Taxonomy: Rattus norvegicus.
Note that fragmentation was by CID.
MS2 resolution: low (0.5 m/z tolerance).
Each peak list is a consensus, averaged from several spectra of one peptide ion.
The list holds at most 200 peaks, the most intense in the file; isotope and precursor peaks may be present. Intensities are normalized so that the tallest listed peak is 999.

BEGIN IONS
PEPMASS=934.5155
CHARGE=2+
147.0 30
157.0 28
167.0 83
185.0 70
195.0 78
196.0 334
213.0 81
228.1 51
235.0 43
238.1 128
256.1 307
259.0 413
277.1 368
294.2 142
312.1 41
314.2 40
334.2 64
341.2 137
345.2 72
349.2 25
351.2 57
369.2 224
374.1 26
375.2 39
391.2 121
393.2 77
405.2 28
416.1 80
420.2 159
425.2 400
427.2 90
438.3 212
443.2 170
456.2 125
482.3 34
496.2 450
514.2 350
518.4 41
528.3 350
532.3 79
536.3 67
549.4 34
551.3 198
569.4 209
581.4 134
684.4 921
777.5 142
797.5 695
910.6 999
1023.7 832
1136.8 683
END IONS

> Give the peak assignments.
y(2) +FK (294.2); y(4) +AY (528.3); y(6) +GV (684.4); y(7) +L (797.5); y(8) +L (910.6); y(8)²⁺ (456.2); y(9) +L (1023.7); y(10) +I (1136.8); b(2) +EM[+15.9949] (277.1); b(3) +P (374.1); b(5) +SA (532.3); b(2)-H2O (259.0); b(4)-H2O (443.2); b(5)-H2O (514.2)

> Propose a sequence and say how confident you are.
EM[+15.9949]PSALSILLLGVAYFK
Certainty: confident
Not ruled out: -

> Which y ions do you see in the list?
y2, y4, y6, y7, y8, y9 and y10.

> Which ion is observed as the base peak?
The identity of the m/z 910.6 peak is y(8): the last 8 residues (LLGVAYFK), charge 1+.

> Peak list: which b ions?
b2, b3 and b5.